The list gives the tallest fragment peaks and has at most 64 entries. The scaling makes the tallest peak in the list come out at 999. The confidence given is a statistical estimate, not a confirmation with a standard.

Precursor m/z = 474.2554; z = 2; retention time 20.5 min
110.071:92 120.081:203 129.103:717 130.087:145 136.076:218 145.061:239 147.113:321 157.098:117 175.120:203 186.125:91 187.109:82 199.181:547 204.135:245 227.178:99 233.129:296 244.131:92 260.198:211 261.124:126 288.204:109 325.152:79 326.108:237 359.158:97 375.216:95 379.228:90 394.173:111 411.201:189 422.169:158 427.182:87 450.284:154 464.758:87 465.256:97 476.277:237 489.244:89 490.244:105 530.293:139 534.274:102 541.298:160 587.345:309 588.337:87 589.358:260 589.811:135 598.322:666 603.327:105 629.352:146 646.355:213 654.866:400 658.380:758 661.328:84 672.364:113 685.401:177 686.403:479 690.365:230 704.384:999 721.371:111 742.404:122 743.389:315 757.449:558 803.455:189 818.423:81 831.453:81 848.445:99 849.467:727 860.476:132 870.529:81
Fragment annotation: 129.103 is y1-H2O; 130.087 is y1-NH3; 145.061 is b2; 147.113 is y1; 244.131 is b3; 260.198 is y2; 359.158 is b4; 465.256 is precursor-H2O++; 476.277 is y4; 589.358 is y5; 704.384 is y6; 803.455 is y7; 860.476 is y8
Candidate peptides: {"SGVDISEIK": "90%"}
Mods: none
Precursor error: -0.9 ppm
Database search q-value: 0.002
Order not shown by the fragments: S6-E7

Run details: The sample was obtained from Desulfofundulus sp. TPOSR. Conditions of this sample: strain: TPOSR (DSM 110707); genome: GCF_011393055.1; material: cells; treatment: lactate (20 mM) as electron donor; time: mid-exponential phase. The peptides result from digestion with trypsin. Instrument and fragmentation method: Orbitrap Exploris 480, HCD.